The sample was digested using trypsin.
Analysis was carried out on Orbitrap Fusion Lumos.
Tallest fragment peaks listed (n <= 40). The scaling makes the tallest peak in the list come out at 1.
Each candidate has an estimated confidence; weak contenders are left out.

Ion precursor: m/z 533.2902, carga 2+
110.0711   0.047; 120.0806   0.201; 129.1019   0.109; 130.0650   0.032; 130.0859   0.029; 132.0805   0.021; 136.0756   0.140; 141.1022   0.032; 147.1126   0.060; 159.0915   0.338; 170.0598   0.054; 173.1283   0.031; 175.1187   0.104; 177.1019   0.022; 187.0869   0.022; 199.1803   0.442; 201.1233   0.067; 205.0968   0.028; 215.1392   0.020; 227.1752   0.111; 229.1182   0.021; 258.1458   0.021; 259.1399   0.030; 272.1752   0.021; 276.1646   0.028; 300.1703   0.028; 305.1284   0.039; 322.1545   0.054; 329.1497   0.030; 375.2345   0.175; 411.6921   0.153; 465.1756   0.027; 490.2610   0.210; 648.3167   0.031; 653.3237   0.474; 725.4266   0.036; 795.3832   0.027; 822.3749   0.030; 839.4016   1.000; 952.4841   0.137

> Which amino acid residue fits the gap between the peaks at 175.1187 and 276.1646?
Gap of 101.0459 observed, consistent with residue mass 101.0477 for threonine (T).

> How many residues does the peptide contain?
8 amino acid residues.

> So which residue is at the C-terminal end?
Arginine (R)

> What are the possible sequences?
LLWYDVTR
How sure: 0.99

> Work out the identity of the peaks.
Y immonium at 136.0756, W immonium at 159.0915, int VT-CO at 173.1283, y1 at 175.1187, a2 at 199.1803, int VT at 201.1233, b2 at 227.1752, y2-NH3 at 259.1399, int LW-CO at 272.1752, y2 at 276.1646, int LW at 300.1703, y3 at 375.2345, y6-NH3++ at 411.6921, int WYD at 465.1756, y4 at 490.2610, y5 at 653.3237, y6-NH3 at 822.3749, y6 at 839.4016, y7 at 952.4841

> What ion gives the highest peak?
Assignment for m/z 839.4016: y6, i.e. the last 6 residues (WYDVTR), charge 1+.

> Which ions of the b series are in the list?
b2.

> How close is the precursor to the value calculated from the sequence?
The calculated m/z is 533.2900, so the error is +0.3 ppm.